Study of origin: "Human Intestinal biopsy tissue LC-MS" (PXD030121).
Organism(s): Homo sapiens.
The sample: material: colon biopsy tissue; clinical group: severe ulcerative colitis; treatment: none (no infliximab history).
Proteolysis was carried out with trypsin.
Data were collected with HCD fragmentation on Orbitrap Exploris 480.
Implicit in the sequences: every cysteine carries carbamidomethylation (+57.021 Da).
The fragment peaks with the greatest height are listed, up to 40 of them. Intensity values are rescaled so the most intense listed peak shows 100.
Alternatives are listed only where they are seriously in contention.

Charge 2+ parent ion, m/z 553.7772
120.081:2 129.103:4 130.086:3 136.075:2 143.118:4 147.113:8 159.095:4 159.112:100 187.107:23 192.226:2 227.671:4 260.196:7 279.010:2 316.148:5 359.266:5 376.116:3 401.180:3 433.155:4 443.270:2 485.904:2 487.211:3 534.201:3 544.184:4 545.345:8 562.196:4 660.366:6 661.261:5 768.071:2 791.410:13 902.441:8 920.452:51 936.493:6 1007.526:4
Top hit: SVEMDWVLK
Conf.: high, 99%
Theoretical neutral mass: 1105.5478 Da
Precursor error: -7.2 ppm
Cleavages seen: 7 of 8
Protein match: Heterogeneous nuclear ribonucleoprotein H2 (HNRNPH2, P55795)
Location: 90-98
Interpreted peaks:
129.103: y1-H2O
130.086: y1-NH3
147.113: y1
159.112: a2
187.107: b2
260.196: y2
316.148: b3
359.266: y3
376.116: internal EMD
401.180: internal DWV
433.155: internal MDW
545.345: y4
562.196: internal EMDW
660.366: y5
791.410: y6
902.441: y7-H2O
920.452: y7